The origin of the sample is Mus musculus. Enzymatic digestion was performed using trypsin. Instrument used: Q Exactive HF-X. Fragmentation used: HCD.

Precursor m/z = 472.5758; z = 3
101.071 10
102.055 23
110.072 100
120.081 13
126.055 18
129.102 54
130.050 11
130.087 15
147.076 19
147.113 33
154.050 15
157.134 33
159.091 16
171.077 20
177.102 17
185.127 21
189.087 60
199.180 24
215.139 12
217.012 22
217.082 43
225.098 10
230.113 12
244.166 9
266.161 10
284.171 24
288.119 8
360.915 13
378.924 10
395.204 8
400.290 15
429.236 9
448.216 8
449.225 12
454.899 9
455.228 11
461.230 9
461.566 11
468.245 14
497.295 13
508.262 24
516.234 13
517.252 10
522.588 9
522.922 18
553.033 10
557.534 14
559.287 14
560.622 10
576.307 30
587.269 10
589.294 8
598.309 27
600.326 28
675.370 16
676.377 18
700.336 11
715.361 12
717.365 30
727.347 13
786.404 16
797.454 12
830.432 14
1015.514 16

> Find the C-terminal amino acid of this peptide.
Lysine [K].

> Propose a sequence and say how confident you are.
1) SEAITQADKPNNK 99%

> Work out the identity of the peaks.
Imm-Q	101.07
Imm-E	102.06
y1-H2O	129.10
y1-NH3	130.09
y1	147.11
a2	189.09
b2	217.08
b3	288.12
y8-NH3^2+	449.23
y4-NH3	455.23
y9^2+	508.26
y11^2+	600.33
y7	786.40
y9	1015.51